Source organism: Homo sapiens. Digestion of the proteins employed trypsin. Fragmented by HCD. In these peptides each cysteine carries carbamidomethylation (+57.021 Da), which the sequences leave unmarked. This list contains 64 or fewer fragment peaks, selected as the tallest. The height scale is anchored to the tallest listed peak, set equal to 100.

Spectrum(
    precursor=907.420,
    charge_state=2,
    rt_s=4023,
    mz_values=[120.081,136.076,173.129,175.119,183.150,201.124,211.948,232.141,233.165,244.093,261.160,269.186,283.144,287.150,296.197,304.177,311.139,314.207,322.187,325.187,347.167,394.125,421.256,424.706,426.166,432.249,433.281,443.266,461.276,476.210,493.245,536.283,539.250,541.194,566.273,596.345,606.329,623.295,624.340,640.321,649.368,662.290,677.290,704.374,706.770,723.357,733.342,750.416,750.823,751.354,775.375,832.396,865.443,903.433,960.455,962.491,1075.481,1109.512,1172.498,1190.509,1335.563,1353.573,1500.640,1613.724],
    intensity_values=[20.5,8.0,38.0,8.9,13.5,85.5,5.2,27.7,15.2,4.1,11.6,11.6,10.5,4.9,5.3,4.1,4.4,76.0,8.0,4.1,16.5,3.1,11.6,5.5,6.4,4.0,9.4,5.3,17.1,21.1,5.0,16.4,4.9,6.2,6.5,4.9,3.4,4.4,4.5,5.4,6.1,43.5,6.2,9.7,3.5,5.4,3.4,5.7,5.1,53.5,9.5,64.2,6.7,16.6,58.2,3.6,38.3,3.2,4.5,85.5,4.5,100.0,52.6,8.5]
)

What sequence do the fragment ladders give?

Precursor m/z 907.420, charge 2+, neutral mass 1812.825 Da.

The y ions, taken from the C-terminus, build up from water plus a proton (19.018):
y1 175.119: +156.101 = R
y2 232.141: +57.022 = G
y3 347.167: +115.026 = D
y4 476.210: +129.043 = E
y5 662.290: +186.080 = W
y6 775.375: +113.085 = L/I
y7 832.396: +57.021 = G
y8 903.433: +71.037 = A
y9 960.455: +57.022 = G
y10 1075.481: +115.026 = D
y11 1190.509: +115.028 = D
y12 1353.573: +163.064 = Y
y13 1500.640: +147.067 = F
y14 1613.724: +113.084 = L/I
The gap from the last y ion to the whole peptide (MH+) is 200.11, which corresponds to a gap that fits L/I + S, or T + V (order open)

b ladder as read from the N-terminus, with a proton (1.007) as the base:
b2 201.124: +200.117 = a gap that fits L/I + S, or T + V (order open)
b3 314.207: +113.083 = L/I
b4 461.276: +147.069 = F
b5 624.340: +163.064 = Y

Result: (200.117 Da)LFYDDGAGLWEDGR, incomplete where a mass is shown. Any L could be I.

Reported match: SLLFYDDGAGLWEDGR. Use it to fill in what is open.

The gap of 200.117 is SL, calculated 200.116.
Peptide mass: 1812.832 Da (calculated).

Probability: 99%
Peak annotations:
| m/z | ion |
|---|---|
| 120.081 | imm. F |
| 136.076 | imm. Y |
| 173.129 | a2+ |
| 175.119 | y1+ |
| 201.124 | b2+ |
| 232.141 | y2+ |
| 233.165 | int LF-CO |
| 244.093 | int DGA |
| 261.160 | int LF |
| 283.144 | int FY-CO |
| 296.197 | b3-H2O+ |
| 311.139 | int FY |
| 314.207 | b3+ |
| 347.167 | y3+ |
| 394.125 | int YDD |
| 426.166 | int FYD |
| 433.281 | a4+ |
| 443.266 | b4-H2O+ |
| 461.276 | b4+ |
| 476.210 | y4+ |
| 539.250 | int LFYD |
| 541.194 | int FYDD |
| 596.345 | a5+ |
| 606.329 | b5-H2O+ |
| 624.340 | b5+ |
| 662.290 | y5+ |
| 677.290 | y12++ |
| 750.823 | y13++ |
| 775.375 | y6+ |
| 832.396 | y7+ |
| 903.433 | y8+ |
| 960.455 | y9+ |
| 1075.481 | y10+ |
| 1172.498 | y11-H2O+ |
| 1190.509 | y11+ |
| 1335.563 | y12-H2O+ |
| 1353.573 | y12+ |
| 1500.640 | y13+ |
| 1613.724 | y14+ |